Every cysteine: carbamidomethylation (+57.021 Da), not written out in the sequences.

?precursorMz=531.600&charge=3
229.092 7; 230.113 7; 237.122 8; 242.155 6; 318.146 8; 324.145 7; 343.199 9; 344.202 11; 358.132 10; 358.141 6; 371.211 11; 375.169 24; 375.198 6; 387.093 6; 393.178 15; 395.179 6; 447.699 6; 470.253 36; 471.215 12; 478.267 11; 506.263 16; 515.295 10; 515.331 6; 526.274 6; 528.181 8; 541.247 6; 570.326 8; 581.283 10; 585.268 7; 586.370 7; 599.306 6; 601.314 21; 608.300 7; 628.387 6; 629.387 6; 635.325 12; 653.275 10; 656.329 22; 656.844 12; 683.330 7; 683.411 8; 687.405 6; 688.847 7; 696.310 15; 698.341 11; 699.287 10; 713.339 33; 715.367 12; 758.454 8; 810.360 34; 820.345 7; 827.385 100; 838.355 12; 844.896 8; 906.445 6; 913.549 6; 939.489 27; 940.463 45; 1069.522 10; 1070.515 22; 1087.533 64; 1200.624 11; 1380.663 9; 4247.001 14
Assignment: YTQIFINNEWHK, 0.50; else YTQLFINNEWHK, 0.50
Identified fragments, taking the likeliest candidate: 470.253 [y3], 713.339 [y5], 827.385 [y6], 940.463 [y7], 1087.533 [y8], 1200.624 [y9], 715.367 [y11++], 393.178 [b3], 506.263 [b4], 581.283 [y4-H2O], 696.310 [y5-NH3], 810.360 [y6-NH3], 1069.522 [y8-H2O], 1070.515 [y8-NH3], 656.329 [y10-NH3++], 375.169 [b3-H2O], 635.325 [b5-H2O], 237.122 [a2], 478.267 [a4], 229.092 [int. NN], 230.113 [int. TQ], 324.145 [int. WH], 343.199 [int. TQI]

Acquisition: Biological source: Adineta vaga. Sample details: material: whole animal soluble protein extract. Enzymatic digestion was performed using trypsin. Source instrument: timsTOF Pro.